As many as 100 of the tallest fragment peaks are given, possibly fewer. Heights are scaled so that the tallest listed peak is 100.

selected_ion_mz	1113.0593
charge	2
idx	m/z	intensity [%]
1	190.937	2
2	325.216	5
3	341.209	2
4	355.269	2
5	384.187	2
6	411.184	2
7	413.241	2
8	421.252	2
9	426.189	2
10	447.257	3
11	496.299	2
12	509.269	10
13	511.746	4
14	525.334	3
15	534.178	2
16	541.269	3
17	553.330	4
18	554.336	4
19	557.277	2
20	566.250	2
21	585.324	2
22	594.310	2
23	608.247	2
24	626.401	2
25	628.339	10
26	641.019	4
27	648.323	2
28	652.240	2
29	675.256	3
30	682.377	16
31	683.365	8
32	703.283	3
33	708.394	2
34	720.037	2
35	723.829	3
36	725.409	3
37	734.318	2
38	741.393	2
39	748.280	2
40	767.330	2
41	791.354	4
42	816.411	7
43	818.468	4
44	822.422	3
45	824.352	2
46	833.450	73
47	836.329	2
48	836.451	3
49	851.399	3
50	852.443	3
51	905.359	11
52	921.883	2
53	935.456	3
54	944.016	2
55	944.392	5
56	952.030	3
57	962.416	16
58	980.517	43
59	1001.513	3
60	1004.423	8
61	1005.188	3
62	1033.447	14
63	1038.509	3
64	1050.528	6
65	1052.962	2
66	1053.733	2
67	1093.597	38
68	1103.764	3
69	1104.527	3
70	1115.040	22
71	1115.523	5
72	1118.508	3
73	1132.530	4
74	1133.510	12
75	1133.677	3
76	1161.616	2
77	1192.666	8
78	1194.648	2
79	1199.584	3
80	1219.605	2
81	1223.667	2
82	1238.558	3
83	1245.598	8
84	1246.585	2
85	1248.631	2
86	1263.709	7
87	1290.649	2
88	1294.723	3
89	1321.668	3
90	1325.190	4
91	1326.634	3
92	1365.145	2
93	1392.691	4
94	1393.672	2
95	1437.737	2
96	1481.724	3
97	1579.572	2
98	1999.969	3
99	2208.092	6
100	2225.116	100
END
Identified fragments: y4 = 509.269 | y7 +PNI = 833.450 | y8 +F = 980.517 | y9 +L = 1093.597 | y10 +V = 1192.666 | y11 +A = 1263.709 | y17 = 1999.969 | b5 = 553.330 | b6 +E = 682.377 | b8 +C(triox)E = 962.416 | b9 +A = 1033.447 | b10 +V = 1132.530 | b11 +L = 1245.598 | y7-NH3 = 816.411 | b8-H2O = 944.392 | a10 = 1104.527 | precursor = 2225.116 | internal EAVL = 413.241
Peptide candidates:
1) KPVDIEC(triox)EAVLFPNISFQK (0.90)
Calculated mass: 2224.1086 Da | Explained intensity: 56% | Protein: Mucin-2 (Muc5b, E9Q5I3) | Organism: Mus musculus | Neutral mass: 2224.104 Da | Stretches of unproven order: K1-P2, V3-I5, C7-E8, P13-I15, S16-K19

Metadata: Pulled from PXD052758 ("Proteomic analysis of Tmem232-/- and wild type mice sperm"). Species: Mus musculus. Experimental condition: material: sperm from caudal epididymis; time: 8 weeks old; multiplexed genotypes: Tmem232 knockout and wild type. Digestion of the proteins employed trypsin. Instrument = timsTOF Pro. Where isotope peaks gave a fragment's charge, it was converted to its singly charged m/z.